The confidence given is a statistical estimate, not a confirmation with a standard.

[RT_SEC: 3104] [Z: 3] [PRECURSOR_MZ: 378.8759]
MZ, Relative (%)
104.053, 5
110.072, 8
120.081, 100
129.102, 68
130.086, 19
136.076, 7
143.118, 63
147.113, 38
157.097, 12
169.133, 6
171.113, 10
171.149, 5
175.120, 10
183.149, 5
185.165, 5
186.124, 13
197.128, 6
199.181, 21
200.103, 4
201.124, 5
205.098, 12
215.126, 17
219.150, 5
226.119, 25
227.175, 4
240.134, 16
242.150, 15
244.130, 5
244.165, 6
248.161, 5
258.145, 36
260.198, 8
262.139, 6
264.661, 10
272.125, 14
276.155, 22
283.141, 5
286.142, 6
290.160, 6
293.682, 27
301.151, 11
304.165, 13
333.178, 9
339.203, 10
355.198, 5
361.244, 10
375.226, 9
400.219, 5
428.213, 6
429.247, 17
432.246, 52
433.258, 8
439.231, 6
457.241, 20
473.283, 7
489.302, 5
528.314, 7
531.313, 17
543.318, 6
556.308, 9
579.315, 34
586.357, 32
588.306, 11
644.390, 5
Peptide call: GKDGVVFGVEK
Assignment confidence: 99%
Other possibilities: none found
Modified residues: none; Calculated mass: 1133.6081 Da; Precursor mass error: -1.9 ppm; Share of listed intensity explained: 52%; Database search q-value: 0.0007; Neutral mass: 1133.606 Da; Order not fixed by the main ion series: G1-K2, G4-V5
Explained peaks: imm F at 120.08, y1-H2O+ at 129.10, y4+ at 432.25, y1+ at 147.11, y2-H2O+ at 258.15, y5+ at 579.32, y2+ at 276.16, b5+ at 457.24, y1-NH3+ at 130.09, a5+ at 429.25, internal DGV at 272.13, internal VFG at 304.17, b2+ at 186.12, b3+ at 301.15, y3+ at 375.23, b6+ at 556.31, a6+ at 528.31, internal GVE at 286.14, b5-H2O+ at 439.23, y5++ at 290.16, b3-H2O+ at 283.14, internal KDGV at 400.22

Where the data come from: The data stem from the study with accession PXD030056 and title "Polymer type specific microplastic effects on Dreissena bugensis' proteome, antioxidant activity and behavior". The sample was prepared from Dreissena rostriformis bugensis. The sample: material: digestive gland. Digestion: trypsin. Instrument used: Q Exactive HF-X.